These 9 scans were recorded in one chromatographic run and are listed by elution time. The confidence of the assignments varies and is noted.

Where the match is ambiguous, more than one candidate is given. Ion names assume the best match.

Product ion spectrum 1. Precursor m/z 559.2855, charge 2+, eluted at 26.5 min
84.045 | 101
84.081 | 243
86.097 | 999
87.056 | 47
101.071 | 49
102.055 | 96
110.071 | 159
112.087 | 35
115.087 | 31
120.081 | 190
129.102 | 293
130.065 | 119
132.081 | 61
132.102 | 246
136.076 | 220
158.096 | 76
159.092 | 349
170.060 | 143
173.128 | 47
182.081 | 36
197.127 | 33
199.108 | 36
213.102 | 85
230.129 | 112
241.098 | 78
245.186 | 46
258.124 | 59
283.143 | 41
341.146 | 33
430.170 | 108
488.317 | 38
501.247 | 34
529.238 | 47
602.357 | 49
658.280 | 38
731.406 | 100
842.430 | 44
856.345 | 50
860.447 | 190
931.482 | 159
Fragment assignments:
m/z 132.10: y1 +L
m/z 245.19: y2 +L
m/z 488.32: y4 +SR
m/z 602.36: y5 +N
m/z 731.41: y6 +E
m/z 860.45: y7 +E
m/z 931.48: y8 +A
m/z 258.12: b2 +WA
m/z 842.43: y7-H2O
m/z 230.13: a2
m/z 84.05: imm. E-H2O
m/z 86.10: imm. L/I
m/z 87.06: imm. N
m/z 102.06: imm. E
m/z 112.09: imm. R-NH3
m/z 159.09: imm. W
Call: WAEENSRLL [99%]
PTMs: none | Intensity explained: 54% | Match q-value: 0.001 | Precursor neutral mass: 1116.556 Da

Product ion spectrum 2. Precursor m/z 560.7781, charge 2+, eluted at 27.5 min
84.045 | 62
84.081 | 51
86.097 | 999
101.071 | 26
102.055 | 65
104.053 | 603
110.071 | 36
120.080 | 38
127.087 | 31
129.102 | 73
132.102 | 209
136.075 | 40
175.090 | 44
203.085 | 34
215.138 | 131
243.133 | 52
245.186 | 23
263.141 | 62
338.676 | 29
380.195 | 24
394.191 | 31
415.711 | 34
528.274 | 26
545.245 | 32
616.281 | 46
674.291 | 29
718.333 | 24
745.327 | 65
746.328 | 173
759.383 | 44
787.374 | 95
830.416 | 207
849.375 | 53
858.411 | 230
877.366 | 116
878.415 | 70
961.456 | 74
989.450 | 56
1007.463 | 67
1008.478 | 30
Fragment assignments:
m/z 132.10: y1 +L
m/z 263.14: y2 +M
m/z 878.42: y7
m/z 1007.46: y8 +E
m/z 243.13: b2 +IE
m/z 528.27: b4 +ER
m/z 787.37: b6 +MQ
m/z 394.19: b6++
m/z 858.41: b7 +A
m/z 989.45: b8 +M
m/z 215.14: a2
m/z 759.38: a6
m/z 830.42: a7
m/z 961.46: a8
m/z 175.09: internal AM-CO
m/z 203.09: internal AM
m/z 545.25: internal ERMQ
m/z 84.05: imm. E-H2O
m/z 86.10: imm. L/I
m/z 101.07: imm. Q
m/z 102.06: imm. E
m/z 104.05: imm. M
Call: IEERMQAML [99%]
PTMs: none | Intensity explained: 78% | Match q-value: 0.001 | Precursor neutral mass: 1119.542 Da

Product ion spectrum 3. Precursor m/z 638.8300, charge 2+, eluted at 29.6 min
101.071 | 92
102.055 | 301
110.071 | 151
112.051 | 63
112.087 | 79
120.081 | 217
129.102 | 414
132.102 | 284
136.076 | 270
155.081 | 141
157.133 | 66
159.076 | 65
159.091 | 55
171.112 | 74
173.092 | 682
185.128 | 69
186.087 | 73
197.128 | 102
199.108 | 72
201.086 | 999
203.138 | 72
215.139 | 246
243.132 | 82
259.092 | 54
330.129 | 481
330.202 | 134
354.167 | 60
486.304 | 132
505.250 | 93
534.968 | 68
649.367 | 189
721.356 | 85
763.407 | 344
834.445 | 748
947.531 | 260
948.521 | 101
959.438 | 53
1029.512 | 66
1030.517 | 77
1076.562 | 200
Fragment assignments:
m/z 132.10: y1 +L
m/z 330.20: y3 +PT
m/z 486.30: y4 +R
m/z 649.37: y5 +Y
m/z 763.41: y6 +N
m/z 834.45: y7 +A
m/z 947.53: y8 +I
m/z 1076.56: y9 +E
m/z 201.09: b2 +AE
m/z 330.13: b3 +E
m/z 215.14: y2-H2O
m/z 173.09: a2
m/z 157.13: internal IA-CO
m/z 171.11: internal PT-CO
m/z 185.13: internal IA
m/z 186.09: internal AN
m/z 199.11: internal PT
m/z 243.13: internal EI
m/z 259.09: internal EE
m/z 505.25: internal ANYR
m/z 102.06: imm. E
m/z 112.09: imm. R-NH3
m/z 136.08: imm. Y
Call: AEEIANYRPTL [99%]
PTMs: none | Intensity explained: 76% | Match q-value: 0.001 | Precursor neutral mass: 1275.645 Da

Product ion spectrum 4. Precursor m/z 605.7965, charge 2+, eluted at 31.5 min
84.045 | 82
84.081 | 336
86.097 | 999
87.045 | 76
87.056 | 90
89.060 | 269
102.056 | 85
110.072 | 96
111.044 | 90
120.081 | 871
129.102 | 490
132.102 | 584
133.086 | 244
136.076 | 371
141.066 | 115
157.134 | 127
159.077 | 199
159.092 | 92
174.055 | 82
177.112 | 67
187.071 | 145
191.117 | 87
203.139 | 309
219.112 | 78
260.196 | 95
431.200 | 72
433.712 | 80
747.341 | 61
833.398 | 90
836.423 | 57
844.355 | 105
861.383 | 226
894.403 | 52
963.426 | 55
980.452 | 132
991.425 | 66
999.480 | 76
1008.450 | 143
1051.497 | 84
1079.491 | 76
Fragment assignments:
m/z 132.10: y1 +I
m/z 203.14: y2 +A
m/z 836.42: y8
m/z 999.48: y9 +Y
m/z 861.38: b8
m/z 431.20: b8++
m/z 1008.45: b9 +F
m/z 1079.49: b10 +A
m/z 844.36: b8-NH3
m/z 991.43: b9-NH3
m/z 87.06: a1
m/z 980.45: a9
m/z 1051.50: a10
m/z 141.07: internal SA-H2O
m/z 159.08: internal SA
m/z 191.12: internal AF-CO
m/z 219.11: internal AF
m/z 86.10: imm. L/I
m/z 120.08: imm. F
m/z 136.08: imm. Y
Call: NPYDRGSAFAI [99%]
PTMs: none | Intensity explained: 64% | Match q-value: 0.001 | Precursor neutral mass: 1209.578 Da

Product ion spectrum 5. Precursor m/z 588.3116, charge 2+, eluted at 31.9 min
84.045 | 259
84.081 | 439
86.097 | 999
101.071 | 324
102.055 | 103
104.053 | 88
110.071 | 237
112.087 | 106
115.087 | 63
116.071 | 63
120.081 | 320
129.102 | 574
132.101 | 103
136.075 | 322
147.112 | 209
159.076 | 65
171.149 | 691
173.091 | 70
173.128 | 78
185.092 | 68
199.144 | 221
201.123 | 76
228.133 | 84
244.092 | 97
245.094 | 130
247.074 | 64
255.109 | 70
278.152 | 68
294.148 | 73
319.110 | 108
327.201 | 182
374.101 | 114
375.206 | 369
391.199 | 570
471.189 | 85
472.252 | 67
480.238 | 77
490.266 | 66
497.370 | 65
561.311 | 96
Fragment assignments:
m/z 147.11: y1 +K
m/z 294.15: y2 +M[Oxidation]
m/z 391.20: y3 +P
m/z 490.27: y4 +V
m/z 199.14: b2 +VV
m/z 327.20: b3 +Q
m/z 129.10: y1-H2O
m/z 480.24: y8-H2O++
m/z 171.15: a2
m/z 228.13: internal VQ
m/z 244.09: internal QD
m/z 245.09: internal PM[Oxidation]
m/z 247.07: internal DM
m/z 84.05: imm. Q-NH3
m/z 84.08: imm. K-NH3
m/z 86.10: imm. L/I
m/z 101.07: imm. Q
m/z 104.05: imm. M
Call: VVQDMLVPM[Oxidation]K [80%] or VVQDM[Oxidation]LVPMK [15%]
The doubt is over which residue is modified.
Precursor neutral mass: 1174.609 Da

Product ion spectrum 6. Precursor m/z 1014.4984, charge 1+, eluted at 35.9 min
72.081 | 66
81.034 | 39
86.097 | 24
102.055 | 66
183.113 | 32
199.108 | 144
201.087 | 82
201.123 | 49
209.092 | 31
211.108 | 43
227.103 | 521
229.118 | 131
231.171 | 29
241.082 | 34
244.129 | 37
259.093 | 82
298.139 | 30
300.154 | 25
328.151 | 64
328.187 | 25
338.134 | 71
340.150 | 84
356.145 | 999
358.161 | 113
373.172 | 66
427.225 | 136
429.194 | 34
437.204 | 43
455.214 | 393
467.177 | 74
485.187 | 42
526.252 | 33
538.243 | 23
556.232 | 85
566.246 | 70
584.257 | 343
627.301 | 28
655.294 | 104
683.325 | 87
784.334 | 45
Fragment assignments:
m/z 231.17: y2 +VL
m/z 201.09: b2 +AE
m/z 298.14: b3 +P
m/z 655.29: b6 +EEV
m/z 784.33: b7 +E
m/z 627.30: a6
m/z 72.08: imm. V
m/z 86.10: imm. L/I
m/z 102.06: imm. E
Call: AEPEEVEVL [90%] or EEPVEEAVI [10%]
Different peptides fit this precursor.
PTMs: none | Intensity explained: 11% | Precursor neutral mass: 1013.491 Da

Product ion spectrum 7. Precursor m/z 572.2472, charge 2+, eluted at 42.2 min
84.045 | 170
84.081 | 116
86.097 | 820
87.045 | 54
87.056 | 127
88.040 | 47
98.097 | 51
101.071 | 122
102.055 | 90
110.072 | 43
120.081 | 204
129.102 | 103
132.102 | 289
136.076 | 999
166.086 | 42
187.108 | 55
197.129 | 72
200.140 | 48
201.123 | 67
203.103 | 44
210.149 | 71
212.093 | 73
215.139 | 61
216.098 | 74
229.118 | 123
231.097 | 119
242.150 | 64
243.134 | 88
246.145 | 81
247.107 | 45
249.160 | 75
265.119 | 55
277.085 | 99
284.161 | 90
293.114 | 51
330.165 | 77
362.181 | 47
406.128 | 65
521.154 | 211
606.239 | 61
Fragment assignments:
m/z 132.10: y1 +L
m/z 246.15: y2 +N
m/z 277.09: b2 +M[Oxidation]E
m/z 406.13: b3 +E
m/z 521.15: b4 +D
m/z 229.12: y2-NH3
m/z 330.17: y3-NH3
m/z 216.10: internal TN
m/z 247.11: internal YT-H2O
m/z 265.12: internal YT
m/z 84.05: imm. E-H2O
m/z 86.10: imm. L/I
m/z 87.06: imm. N
m/z 88.04: imm. D
m/z 102.06: imm. E
m/z 136.08: imm. Y
Call: M[Oxidation]EEDIYTNL [99%]
PTMs: oxidation on M1 | Intensity explained: 65% | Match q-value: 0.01 | Precursor neutral mass: 1142.480 Da

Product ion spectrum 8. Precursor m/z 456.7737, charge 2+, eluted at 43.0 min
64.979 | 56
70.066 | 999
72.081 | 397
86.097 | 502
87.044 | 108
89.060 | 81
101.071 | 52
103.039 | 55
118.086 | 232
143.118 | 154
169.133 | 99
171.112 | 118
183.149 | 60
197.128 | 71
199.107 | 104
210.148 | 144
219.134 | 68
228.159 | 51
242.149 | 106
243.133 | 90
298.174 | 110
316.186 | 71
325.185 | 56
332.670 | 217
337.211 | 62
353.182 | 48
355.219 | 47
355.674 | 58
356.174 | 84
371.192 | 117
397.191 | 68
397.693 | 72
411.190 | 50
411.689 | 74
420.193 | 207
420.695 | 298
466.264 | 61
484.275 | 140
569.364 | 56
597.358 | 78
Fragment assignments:
m/z 118.09: y1 +V
m/z 219.13: y2 +T
m/z 316.19: y3 +P
m/z 484.28: b5
m/z 597.36: b6 +L
m/z 298.17: y3-H2O
m/z 466.26: b5-H2O
m/z 183.15: a2
m/z 569.36: a6
m/z 171.11: internal PT-CO
m/z 199.11: internal PT
m/z 371.19: internal PTTA
m/z 70.07: imm. P
m/z 72.08: imm. V
m/z 86.10: imm. L/I
Call: LPTTALPTV [90%]
PTMs: none | Intensity explained: 56% | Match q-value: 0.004 | Precursor neutral mass: 911.533 Da

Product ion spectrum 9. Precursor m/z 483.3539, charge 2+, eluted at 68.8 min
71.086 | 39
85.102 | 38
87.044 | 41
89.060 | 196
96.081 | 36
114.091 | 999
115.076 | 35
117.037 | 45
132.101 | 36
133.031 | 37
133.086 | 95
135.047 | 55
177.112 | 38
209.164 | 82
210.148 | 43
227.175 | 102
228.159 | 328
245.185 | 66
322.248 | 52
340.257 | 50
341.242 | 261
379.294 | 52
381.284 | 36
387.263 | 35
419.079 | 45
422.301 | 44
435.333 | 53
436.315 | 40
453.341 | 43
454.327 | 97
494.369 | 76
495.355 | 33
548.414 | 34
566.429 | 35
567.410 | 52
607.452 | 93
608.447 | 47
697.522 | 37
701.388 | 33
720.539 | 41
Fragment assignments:
m/z 132.10: y1 +L
m/z 245.19: y2 +L
m/z 697.52: y6
m/z 495.36: b4
m/z 608.45: b5 +L
m/z 114.09: y1-H2O
m/z 227.18: y2-H2O
m/z 340.26: y3-H2O
m/z 453.34: y4-H2O
Call: [Acetyl]-LLLLLLLL [15%] or [Acetyl]-ILILLLLL [5%] or [Acetyl]-LLILILLL [5%] or [Acetyl]-LILILLLL [5%]
The sequence fits with Ile and with Leu.
Precursor neutral mass: 964.693 Da

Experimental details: The origin of the sample is Homo sapiens. Sample details: material: kidney tumour tissue; clinical group: renal cell carcinoma; extract: HLA class I immunopeptides (W6/32 immunoprecipitation); fraction: 3. No protease step here; the peptides were measured undigested. What were the spectra measured on? Q Exactive HF.